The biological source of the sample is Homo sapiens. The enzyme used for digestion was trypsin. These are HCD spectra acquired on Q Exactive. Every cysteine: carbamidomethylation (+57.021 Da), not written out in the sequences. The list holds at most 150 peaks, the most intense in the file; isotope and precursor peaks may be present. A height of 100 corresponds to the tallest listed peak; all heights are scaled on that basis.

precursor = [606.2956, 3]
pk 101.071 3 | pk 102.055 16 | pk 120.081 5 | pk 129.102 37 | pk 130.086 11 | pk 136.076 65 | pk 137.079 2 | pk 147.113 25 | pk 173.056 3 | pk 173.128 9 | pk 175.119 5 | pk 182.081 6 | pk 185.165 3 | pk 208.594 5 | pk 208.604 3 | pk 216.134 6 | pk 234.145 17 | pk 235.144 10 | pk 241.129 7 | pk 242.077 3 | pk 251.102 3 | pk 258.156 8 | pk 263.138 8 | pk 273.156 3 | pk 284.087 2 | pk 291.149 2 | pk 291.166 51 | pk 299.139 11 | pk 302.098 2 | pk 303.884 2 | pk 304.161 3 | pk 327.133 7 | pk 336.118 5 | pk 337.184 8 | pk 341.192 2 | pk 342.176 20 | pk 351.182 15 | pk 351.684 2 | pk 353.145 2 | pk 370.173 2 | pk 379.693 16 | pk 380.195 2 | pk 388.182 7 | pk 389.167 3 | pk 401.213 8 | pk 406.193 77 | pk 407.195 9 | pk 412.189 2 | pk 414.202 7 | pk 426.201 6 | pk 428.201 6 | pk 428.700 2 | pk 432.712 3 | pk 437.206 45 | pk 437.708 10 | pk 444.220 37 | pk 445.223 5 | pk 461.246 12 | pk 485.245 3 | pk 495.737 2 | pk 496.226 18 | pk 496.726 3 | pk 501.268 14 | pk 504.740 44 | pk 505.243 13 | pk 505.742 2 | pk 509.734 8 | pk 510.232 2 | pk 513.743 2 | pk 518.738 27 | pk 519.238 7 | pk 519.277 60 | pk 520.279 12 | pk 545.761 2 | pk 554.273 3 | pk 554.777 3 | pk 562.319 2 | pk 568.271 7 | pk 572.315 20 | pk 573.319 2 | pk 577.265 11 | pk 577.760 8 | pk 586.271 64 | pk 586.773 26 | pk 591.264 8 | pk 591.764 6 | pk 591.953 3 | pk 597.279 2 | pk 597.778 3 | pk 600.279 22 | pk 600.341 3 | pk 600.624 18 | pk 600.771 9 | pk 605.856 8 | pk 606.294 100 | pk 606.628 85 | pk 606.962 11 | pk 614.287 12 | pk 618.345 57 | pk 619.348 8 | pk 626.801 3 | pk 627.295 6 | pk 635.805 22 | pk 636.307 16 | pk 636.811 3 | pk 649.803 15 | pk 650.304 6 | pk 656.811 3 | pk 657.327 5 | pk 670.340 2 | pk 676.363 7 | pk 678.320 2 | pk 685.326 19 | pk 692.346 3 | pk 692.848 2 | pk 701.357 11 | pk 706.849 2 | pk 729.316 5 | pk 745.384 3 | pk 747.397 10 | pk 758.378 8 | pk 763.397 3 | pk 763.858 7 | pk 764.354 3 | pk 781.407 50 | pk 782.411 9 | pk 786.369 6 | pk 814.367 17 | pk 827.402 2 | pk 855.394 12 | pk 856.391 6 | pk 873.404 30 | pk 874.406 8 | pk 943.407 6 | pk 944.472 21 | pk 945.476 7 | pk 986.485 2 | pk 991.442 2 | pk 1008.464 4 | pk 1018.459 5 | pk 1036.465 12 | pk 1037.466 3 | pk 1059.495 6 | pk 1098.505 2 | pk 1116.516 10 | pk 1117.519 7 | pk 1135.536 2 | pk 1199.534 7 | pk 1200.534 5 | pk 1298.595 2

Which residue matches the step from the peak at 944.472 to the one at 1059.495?
The difference is 115.023, which corresponds to aspartate (D), residue mass 115.027.

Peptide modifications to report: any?
Yes, the following: deamidation on N13.

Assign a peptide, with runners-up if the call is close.
- TRADKEGDYYVLN[Deamidated]GSK (prob. 99%)

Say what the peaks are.
147.113 -> y1; 234.145 -> y2; 291.166 -> y3; 406.193 -> y4; 519.277 -> y5; 618.345 -> y6; 781.407 -> y7; 944.472 -> y8; 1059.495 -> y9; 1116.516 -> y10; 258.156 -> b2; 444.220 -> b4; 572.315 -> b5; 701.357 -> b6; 351.182 -> b6(2+); 758.378 -> b7; 379.693 -> b7(2+); 873.404 -> b8; 437.206 -> b8(2+); 1036.465 -> b9; 518.738 -> b9(2+); 1199.534 -> b10; 1298.595 -> b11; 649.803 -> b11(2+); 763.858 -> b13(2+); 129.102 -> y1-18; 130.086 -> y1-17; 216.134 -> y2-18; 273.156 -> y3-18; 388.182 -> y4-18; 389.167 -> y4-17; 501.268 -> y5-18; 763.397 -> y7-18; 1098.505 -> y10-18; 678.320 -> y12-18(2+); 241.129 -> b2-17; 342.176 -> b6-18(2+); 855.394 -> b8-18; 428.201 -> b8-18(2+); 1018.459 -> b9-18; 509.734 -> b9-18(2+); 591.264 -> b10-18(2+); 600.624 -> parent-17(3+); 606.294 -> parent(3+); 173.056 -> GD internal; 235.144 -> YV-28 internal; 263.138 -> YV internal; 284.087 -> EGD-18 internal; 299.139 -> YY-28 internal; 302.098 -> EGD internal; 327.133 -> YY internal; 336.118 -> GDY internal; 426.201 -> YYV internal; 102.055 -> immonium E; 136.076 -> immonium Y; 137.079 -> immonium Y+i; 351.684 -> b6(2+)+i; 380.195 -> b7(2+)+i; 407.195 -> y4+i; 428.700 -> b8-18(2+)+i; 437.708 -> b8(2+)+i; 445.223 -> b4+i; 510.232 -> b9-18(2+)+i; 519.238 -> b9(2+)+i; 520.279 -> y5+i; 573.319 -> b5+i; 591.764 -> b10-18(2+)+i; 606.628 -> parent(3+)+i; 606.962 -> parent(3+)+2i; 619.348 -> y6+i; 650.304 -> b11(2+)+i; 764.354 -> b13(2+)+i; 782.411 -> y7+i; 856.391 -> b8-18+i; 874.406 -> b8+i; 945.476 -> y8+i; 1037.466 -> b9+i; 1117.519 -> y10+i; 1200.534 -> b10+i

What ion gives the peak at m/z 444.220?
That peak, m/z 444.220, is b4: the first 4 residues (TRAD), charge 1+.